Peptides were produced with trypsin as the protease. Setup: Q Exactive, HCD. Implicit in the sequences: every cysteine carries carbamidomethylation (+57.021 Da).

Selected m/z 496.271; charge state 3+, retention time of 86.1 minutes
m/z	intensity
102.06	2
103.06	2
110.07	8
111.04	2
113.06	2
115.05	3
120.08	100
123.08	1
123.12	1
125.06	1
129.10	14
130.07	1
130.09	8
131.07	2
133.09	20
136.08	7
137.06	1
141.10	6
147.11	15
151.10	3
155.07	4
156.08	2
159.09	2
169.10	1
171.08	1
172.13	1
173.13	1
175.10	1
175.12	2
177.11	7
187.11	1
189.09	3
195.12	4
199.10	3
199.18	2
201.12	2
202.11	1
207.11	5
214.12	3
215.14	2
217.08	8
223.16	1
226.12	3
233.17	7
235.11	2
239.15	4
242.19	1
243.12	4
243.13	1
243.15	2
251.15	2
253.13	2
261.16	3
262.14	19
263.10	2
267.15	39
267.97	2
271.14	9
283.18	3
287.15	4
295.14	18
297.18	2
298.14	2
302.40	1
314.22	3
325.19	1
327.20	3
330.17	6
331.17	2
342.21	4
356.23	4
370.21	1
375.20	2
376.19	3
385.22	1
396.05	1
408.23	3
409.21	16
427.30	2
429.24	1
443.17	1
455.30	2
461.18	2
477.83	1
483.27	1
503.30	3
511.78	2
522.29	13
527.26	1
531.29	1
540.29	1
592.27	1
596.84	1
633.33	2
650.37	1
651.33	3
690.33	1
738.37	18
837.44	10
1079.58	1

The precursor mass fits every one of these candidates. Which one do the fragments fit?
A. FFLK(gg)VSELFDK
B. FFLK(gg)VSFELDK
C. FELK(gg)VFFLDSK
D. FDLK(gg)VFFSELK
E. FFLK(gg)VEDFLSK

Option A, FFLK(gg)VSELFDK. Matched b and y ions stand at 13 for A, 11 for B, 1 for C, 4 for D and 9 for E.

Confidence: 99%
Fragment ions: imm(F) (120.08) | a2+ (267.15) | y2+ (262.14) | b2+ (295.14) | y6+ (738.37) | y3+ (409.21) | y1+ (147.11) | y1-H2O+ (129.10) | y4+ (522.29) | y7+ (837.44) | y1-NH3+ (130.09) | int. SE (217.08) | int. FL-CO (233.17) | int. SEL (330.17) | int. K(gg)V (342.21) | int. LK(gg) (356.23) | int. K(gg)V-CO (314.22) | int. SE-CO (189.09) | int. FL (261.16) | y5+ (651.33) | b3+ (408.23) | int. LFD (376.19) | int. FLK(gg) (503.30) | imm(E) (102.06) | int. FD-CO (235.11) | y5-H2O+ (633.33) | int. LK(gg)V (455.30) | int. FD (263.10) | int. EL-CO (215.14) | b4+ (650.37) | y9++ (596.84) | y8++ (540.29) | y8+ (1079.58) | int. VS (187.11) | b8-NH3++ (531.29) | int. VS-H2O (169.10) | int. EL (243.13)